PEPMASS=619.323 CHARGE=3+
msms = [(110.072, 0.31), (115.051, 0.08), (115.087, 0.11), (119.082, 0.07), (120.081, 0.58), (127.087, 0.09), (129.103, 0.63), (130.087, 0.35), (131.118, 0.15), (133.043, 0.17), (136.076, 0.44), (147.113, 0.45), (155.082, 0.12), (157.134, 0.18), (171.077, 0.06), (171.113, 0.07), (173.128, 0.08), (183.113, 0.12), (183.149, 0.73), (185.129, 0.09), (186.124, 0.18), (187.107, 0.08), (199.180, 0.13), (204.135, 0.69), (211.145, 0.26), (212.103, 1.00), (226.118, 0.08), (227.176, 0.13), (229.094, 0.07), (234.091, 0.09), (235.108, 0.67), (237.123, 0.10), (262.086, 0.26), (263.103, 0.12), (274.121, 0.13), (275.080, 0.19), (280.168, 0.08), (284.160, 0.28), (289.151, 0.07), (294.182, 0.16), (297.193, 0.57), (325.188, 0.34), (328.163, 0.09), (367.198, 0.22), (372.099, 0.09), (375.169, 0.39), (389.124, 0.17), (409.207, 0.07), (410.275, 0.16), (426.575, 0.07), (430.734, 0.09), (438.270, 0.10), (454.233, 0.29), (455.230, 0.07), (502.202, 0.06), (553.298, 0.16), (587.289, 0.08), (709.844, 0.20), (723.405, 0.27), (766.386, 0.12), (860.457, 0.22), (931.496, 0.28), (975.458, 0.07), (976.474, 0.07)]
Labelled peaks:
147.113	y1
204.135	y2
367.198	y3
454.233	y4
553.298	y5
723.405	y7
860.457	y8
430.734	y8++
931.496	y9
709.844	y13++
766.386	y14++
115.051	b2
212.103	b3
325.188	b4
438.270	b5
129.103	y1-H2O
130.087	y1-NH3
186.124	y2-H2O
187.107	y2-NH3
297.193	a4
410.275	a5
127.087	int. GP-CO
155.082	int. GP
171.113	int. VA
183.149	int. PL-CO
199.180	int. LL-CO
211.145	int. PL
227.176	int. LL
229.094	int. NN
274.121	int. LC[+57.0215]
275.080	int. C[+57.0215]N
328.163	int. NNV
389.124	int. C[+57.0215]NN
502.202	int. LC[+57.0215]NN
110.072	immonium H
133.043	immonium C(cam)
136.076	immonium Y
455.230	y4 iso1
Proposed sequence: GGPLLC[+57.0215]NNVAHGIVSYGK
Match confidence: confident, 99%
Not ruled out: none in contention
Mods: carbamidomethylation on C6; Molecular formula: C81H130N24O24S; Calculated mass: 1854.9411 Da; Share of listed intensity explained: 70%; Cleavages seen: 12 of 17; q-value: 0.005; Peptide ends: one end was not made by the enzyme; Order not fixed by the main ion series: C6-V9, G12-I13

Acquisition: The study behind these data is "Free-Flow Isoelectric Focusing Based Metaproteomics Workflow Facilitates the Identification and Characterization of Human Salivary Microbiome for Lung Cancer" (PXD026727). Proteins were digested with trypsin. Setup: Q Exactive Plus, HCD.